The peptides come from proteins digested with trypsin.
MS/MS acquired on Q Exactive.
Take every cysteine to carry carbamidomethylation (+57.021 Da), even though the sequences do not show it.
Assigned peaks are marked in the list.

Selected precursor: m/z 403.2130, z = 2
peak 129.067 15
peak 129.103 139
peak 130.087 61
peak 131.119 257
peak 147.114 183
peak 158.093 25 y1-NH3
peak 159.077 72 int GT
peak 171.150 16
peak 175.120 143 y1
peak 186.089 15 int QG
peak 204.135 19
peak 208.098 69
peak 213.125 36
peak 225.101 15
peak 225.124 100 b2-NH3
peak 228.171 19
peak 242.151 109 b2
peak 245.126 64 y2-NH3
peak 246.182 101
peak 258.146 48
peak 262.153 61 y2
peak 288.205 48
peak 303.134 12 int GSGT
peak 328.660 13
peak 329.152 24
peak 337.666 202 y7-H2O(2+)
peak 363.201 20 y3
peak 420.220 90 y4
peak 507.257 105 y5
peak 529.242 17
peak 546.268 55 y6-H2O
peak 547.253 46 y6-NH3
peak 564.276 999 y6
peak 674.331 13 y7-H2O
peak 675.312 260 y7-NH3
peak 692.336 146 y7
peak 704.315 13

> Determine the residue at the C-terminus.
Arginine, R.

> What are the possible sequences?
LQGSGTSR (99%)

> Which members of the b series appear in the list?
b2.

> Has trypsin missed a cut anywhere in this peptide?
The peptide contains none.